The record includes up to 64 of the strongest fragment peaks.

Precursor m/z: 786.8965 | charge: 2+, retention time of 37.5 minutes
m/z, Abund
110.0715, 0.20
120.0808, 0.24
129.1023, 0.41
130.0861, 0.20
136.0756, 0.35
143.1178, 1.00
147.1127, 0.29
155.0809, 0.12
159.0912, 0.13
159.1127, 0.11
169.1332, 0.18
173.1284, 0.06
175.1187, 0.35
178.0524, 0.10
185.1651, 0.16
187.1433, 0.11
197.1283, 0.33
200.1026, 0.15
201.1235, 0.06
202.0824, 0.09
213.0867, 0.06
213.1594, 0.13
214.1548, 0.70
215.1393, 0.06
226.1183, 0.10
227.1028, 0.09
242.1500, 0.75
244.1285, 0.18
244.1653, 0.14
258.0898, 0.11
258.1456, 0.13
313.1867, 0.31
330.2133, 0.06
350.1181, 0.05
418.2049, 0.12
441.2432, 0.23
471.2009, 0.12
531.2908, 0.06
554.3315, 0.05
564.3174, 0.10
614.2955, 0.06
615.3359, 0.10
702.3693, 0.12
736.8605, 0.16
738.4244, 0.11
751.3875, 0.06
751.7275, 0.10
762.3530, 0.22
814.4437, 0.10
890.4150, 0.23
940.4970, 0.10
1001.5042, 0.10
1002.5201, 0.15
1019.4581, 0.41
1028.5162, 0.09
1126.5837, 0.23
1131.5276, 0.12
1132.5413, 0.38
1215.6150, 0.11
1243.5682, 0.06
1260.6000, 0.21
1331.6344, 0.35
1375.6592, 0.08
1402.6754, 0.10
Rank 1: [+57.0215]-LAAQLEQC[+57.0215]ALQDR
P(correct): 0.80
Precursor neutral mass: 1571.778 Da
Peaks accounted for: y1 +R (175.1187), y3 +QD (418.2049), y4 +L (531.2908), y6 +C[+57.0215]A (762.3530), y7 +Q (890.4150), y8 +E (1019.4581), y9 +L (1132.5413), y10 +Q (1260.6000), y11 +A (1331.6344), y12 +A (1402.6754), b2 +[+57.0215]-LA (242.1500), b3 +A (313.1867), b4 +Q (441.2432), b5 +L (554.3315), y10-NH3 (1243.5682), a1 (143.1178), a2 (214.1548), int(AQ) (200.1026)

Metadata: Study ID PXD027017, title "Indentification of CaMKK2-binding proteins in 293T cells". This one is from Homo sapiens. Experimental condition: strain: HEK293T; material: cells; genotype: Flag empty vector; treatment: pull-down control (Flag empty vector); extract: anti-Flag immunoprecipitate. Proteolytic enzyme: trypsin. Fragmentation by HCD; spectra measured on Q Exactive.